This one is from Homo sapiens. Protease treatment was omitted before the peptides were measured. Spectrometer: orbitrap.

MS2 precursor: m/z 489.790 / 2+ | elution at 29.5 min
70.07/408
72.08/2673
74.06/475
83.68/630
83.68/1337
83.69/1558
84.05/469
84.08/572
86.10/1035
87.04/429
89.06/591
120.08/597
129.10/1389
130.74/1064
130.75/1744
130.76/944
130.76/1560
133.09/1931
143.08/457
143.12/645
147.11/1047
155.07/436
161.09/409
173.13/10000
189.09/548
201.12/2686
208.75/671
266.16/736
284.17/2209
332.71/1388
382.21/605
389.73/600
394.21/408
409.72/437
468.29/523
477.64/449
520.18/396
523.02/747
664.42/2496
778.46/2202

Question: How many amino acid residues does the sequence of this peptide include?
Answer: The peptide is 9 residues long.

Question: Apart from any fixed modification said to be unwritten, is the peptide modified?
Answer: No modifications to list.

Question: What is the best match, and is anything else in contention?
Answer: TVNPVAIHK
Match confidence: almost certain

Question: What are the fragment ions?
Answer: a2+ at 173.13 | b2+ at 201.12 | imm(V) at 72.08 | y6+ at 664.42 | y2+ at 284.17 | y7+ at 778.46 | y1-H2O+ at 129.10 | y6++ at 332.71 | y1+ at 147.11 | imm(L/I) at 86.10 | y2-H2O+ at 266.16 | internal-NPVA at 382.21 | y7++ at 389.73 | imm(K-NH3) at 84.08 | y4+ at 468.29 | a1+ at 74.06 | imm(P) at 70.07 | b4-H2O+ at 394.21

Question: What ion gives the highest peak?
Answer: The peak at m/z 173.13 belongs to a2+, i.e. the first 2 residues (TV), charge 1+, minus CO.

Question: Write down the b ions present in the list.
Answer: b2.

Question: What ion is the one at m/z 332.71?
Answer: The ion observed at m/z 332.71 is y6++. It represents the last 6 residues (PVAIHK), charge 2+.